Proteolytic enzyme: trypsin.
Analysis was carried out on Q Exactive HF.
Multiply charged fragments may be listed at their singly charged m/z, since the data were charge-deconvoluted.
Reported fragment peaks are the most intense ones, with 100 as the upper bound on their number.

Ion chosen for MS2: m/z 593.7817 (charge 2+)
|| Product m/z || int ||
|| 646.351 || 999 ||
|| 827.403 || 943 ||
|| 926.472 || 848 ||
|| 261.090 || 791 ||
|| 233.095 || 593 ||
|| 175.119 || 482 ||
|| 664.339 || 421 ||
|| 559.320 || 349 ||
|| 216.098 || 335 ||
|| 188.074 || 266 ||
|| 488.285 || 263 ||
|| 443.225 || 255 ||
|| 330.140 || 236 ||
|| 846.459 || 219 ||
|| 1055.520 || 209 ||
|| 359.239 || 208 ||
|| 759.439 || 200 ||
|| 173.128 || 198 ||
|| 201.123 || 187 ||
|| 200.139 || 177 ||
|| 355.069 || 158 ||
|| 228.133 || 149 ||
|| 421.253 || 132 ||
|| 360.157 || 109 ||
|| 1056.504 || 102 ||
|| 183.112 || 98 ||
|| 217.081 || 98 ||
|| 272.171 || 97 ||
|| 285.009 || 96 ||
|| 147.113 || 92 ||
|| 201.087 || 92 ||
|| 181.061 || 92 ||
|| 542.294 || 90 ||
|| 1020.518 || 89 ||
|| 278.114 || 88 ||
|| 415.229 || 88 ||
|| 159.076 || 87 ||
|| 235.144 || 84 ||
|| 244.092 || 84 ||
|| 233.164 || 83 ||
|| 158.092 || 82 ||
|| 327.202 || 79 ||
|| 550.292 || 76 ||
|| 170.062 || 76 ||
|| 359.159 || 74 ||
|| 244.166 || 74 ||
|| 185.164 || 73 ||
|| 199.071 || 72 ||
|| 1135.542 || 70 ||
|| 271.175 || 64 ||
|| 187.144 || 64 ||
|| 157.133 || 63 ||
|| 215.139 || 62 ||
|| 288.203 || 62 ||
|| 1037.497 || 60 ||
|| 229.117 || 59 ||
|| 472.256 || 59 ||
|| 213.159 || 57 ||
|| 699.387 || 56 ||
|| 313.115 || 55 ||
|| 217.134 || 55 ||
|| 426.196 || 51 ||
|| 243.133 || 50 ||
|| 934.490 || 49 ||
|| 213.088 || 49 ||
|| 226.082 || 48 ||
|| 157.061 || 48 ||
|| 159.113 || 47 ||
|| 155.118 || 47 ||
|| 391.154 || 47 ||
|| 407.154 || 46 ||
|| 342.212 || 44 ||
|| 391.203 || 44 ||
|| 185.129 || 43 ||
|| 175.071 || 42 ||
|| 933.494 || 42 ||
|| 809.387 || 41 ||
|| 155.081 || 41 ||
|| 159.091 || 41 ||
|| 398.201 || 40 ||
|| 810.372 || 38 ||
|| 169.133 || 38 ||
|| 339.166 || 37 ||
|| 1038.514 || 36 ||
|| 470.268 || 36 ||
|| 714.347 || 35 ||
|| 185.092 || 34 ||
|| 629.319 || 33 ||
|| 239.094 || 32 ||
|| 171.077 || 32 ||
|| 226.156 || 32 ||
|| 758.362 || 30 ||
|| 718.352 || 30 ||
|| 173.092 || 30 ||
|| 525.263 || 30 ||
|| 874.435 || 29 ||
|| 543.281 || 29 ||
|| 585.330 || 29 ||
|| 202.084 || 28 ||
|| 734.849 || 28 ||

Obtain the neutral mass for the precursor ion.
In daltons, 1185.549, from (m/z − 1.00728) × 2.

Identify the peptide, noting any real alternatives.
MEVYNEFVR
ID confidence: 99%
Other candidates: none

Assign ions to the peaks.
y1-NH3+ 158.092, y1+ 175.119, a2+ 233.095, b2+ 261.090, b3+ 360.157, internal YNE 407.154, y3+ 421.253, y4+ 550.292, y5+ 664.339, y6-H2O+ 809.387, y6-NH3+ 810.372, y6+ 827.403, y7+ 926.472, y8-H2O+ 1037.497, y8+ 1055.520